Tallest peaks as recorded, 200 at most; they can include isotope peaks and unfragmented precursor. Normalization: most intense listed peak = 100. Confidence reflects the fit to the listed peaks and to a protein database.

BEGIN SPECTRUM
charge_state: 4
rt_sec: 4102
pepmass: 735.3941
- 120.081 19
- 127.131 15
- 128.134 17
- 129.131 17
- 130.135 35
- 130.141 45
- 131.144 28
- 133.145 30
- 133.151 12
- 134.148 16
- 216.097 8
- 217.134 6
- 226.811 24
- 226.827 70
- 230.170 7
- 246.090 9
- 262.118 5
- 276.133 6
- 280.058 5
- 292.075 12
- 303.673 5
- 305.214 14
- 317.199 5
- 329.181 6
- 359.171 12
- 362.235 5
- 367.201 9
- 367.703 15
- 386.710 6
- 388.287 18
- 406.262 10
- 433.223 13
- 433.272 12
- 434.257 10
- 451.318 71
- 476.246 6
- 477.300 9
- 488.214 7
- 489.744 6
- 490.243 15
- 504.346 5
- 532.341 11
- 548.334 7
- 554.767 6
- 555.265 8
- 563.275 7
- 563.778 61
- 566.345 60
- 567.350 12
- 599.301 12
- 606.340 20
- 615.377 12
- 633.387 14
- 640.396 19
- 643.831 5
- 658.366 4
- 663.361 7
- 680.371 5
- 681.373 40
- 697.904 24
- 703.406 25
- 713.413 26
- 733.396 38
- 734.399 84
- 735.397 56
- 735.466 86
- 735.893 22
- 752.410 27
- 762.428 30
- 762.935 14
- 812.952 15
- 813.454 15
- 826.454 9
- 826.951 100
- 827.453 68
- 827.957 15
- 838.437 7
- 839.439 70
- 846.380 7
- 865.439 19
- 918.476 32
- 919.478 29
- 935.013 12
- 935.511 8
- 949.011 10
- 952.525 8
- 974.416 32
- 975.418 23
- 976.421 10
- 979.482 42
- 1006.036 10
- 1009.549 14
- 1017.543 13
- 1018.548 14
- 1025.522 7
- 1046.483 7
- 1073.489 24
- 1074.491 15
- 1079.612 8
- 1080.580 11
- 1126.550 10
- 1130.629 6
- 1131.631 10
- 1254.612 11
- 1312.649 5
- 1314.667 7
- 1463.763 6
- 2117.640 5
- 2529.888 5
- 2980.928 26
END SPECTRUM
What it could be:
1) (+304.21)-GAVTVDK(+304.21)DEEPFNTNFDK(+304.21) (confidence 0.99)
Chemical formula: C112[13C]21H207N25[15N]6O42
Monoisotopic mass: 2937.5542 Da
Explained intensity: 41%
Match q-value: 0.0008
Observed mass: 2937.547 Da
Stretches of unproven order: V5-K7, P11-F12, T14-N15
Ion assignments:
120.081 → imm. F
127.131 → reporter ion
128.134 → reporter ion
129.131 → reporter ion
130.135 → reporter ion
130.141 → reporter ion
131.144 → reporter ion
133.145 → reporter ion
133.151 → reporter ion
134.148 → reporter ion
305.214 → intact tag
359.171 → int PFN
362.235 → b1
433.272 → b2
451.318 → y1
488.214 → int EPFN
504.346 → a3
532.341 → b3
548.334 → y2-H2O
566.345 → y2
567.350 → y2 M+1
615.377 → b4-H2O
633.387 → b4
640.396 → b7²⁺
643.831 → y8²⁺
663.361 → int DK(+304.21)D
697.904 → b8²⁺
713.413 → y3
735.397 → prec⁴⁺
762.428 → b9²⁺
762.935 → b9²⁺ M+1
826.951 → b10²⁺
827.453 → b10²⁺ M+1
827.957 → b10²⁺ M+2
949.011 → b12²⁺
1006.036 → b13²⁺
1025.522 → y6-NH3
Likely interfering peptide: (+304.21)-TAEQMNFAGLSADDK(+304.21), 3+, precursor 736.05. Ions: b2 477.300, b3 606.340, y3 681.373, b4 734.399, y4 752.410, y5 839.439, b5 865.439, y6 952.525, b6 979.482, y7 1009.549, y8 1080.580, b7 1126.550, b9 1254.612

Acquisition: Taxon: Bdellovibrio bacteriovorus HD100. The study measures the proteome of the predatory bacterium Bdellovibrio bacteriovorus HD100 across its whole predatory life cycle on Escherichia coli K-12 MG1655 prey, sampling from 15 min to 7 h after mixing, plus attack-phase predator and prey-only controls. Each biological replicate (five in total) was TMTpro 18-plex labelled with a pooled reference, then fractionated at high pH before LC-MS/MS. Protease for the digest: trypsin. Instrument of acquisition: Orbitrap Fusion Lumos.